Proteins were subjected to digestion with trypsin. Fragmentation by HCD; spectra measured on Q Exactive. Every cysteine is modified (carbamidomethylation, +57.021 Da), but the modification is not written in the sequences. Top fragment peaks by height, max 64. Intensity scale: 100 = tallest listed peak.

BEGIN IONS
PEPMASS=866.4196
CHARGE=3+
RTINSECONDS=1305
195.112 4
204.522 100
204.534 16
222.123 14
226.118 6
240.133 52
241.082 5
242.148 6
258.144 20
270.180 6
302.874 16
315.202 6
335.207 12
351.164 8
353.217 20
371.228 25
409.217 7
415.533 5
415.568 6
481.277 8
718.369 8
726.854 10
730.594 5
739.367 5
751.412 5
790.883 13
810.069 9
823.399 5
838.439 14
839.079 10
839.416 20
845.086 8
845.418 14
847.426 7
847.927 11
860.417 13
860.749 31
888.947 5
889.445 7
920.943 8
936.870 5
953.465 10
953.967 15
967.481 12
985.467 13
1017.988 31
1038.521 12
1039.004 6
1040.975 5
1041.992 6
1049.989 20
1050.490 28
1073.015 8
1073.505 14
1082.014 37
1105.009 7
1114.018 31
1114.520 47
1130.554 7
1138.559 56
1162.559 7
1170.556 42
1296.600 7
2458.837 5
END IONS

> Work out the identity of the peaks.
b2-18 = 240.133 | int(LQ) = 242.148 | b2 = 258.144 | b3-18 = 353.217 | b3 = 371.228 | y3 = 409.217 | b4-18 = 481.277 | y12^2 = 726.854 | b6-18 = 739.367 | y6 = 751.412 | y13^2 = 790.883 | y20^3 = 823.399 | y7 = 838.439 | precursor-64^3 = 845.086 | precursor-64^3 iso1 = 845.418 | y14^2 = 847.426 | y14^2 iso1 = 847.927 | precursor-18^3 = 860.417 | precursor-17^3 = 860.749 | y15-64^2 = 888.947 | y15-64^2 iso1 = 889.445 | y15^2 = 920.943 | y16-64^2 = 953.465 | y16-64^2 iso1 = 953.967 | y8 = 967.481 | y16^2 = 985.467 | y17-64^2 = 1017.988 | y9 = 1038.521 | y17-18^2 = 1040.975 | y17^2 = 1049.989 | y17^2 iso1 = 1050.490 | y18-64^2 = 1082.014 | y18-18^2 = 1105.009 | y18^2 = 1114.018 | y18^2 iso1 = 1114.520 | y19-64^2 = 1138.559 | y19^2 = 1170.556 | y11 = 1296.600

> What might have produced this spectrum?
EKLQEEM[Oxidation]LQREEAESTLQSFR (99%)